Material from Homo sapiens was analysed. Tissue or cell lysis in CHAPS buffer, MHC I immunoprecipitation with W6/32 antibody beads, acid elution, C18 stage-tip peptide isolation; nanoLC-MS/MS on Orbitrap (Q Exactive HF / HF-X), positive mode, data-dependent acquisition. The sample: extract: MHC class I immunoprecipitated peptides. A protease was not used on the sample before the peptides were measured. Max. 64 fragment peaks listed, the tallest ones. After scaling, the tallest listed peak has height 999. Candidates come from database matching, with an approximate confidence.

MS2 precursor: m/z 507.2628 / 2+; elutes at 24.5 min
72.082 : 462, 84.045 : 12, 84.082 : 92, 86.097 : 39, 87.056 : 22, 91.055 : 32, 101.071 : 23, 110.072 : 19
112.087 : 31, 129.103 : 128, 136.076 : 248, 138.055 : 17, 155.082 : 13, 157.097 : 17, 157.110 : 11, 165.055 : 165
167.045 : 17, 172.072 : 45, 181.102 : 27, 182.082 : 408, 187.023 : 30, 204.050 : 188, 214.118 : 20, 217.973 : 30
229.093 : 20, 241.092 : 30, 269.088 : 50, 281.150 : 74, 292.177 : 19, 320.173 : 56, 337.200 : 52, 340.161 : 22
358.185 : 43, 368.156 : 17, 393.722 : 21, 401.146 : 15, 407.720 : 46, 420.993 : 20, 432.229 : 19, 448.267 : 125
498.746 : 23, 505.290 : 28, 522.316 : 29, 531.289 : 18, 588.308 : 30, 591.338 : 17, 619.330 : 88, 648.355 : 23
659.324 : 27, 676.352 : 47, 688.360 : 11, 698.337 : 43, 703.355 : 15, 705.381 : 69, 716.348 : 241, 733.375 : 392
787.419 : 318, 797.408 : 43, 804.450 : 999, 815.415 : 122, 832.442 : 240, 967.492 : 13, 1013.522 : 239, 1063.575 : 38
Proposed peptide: RYKGNGGVY (0.99)
Modifications: none
Theoretical neutral mass: 1012.5090 Da
Matched intensity: 76%
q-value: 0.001
Species: Homo sapiens
Measured neutral mass: 1012.511 Da
Marked peaks: a8 (804.450) | immonium V (72.082) | y1 (182.082) | b7 (733.375) | immonium Y (136.076) | b7-NH3 (716.348) | b8 (832.442) | p (1013.522) | internal GV-CO (129.103) | b3 (448.267) | b8-NH3 (815.415) | immonium K-NH3 (84.082) | b5 (619.330) | y2 (281.150) | a7 (705.381) | b2 (320.173) | b6 (676.352) | b8-H2O++ (407.720) | internal GN (172.072) | b7-H2O++ (358.185) | immonium R-NH3 (112.087) | b4 (505.290) | b6-NH3 (659.324) | a6 (648.355) | p-NH3++ (498.746) | immonium N (87.056) | internal GGV (214.118) | internal GNG (229.093) | a2 (292.177) | a5 (591.338) | internal GV (157.097)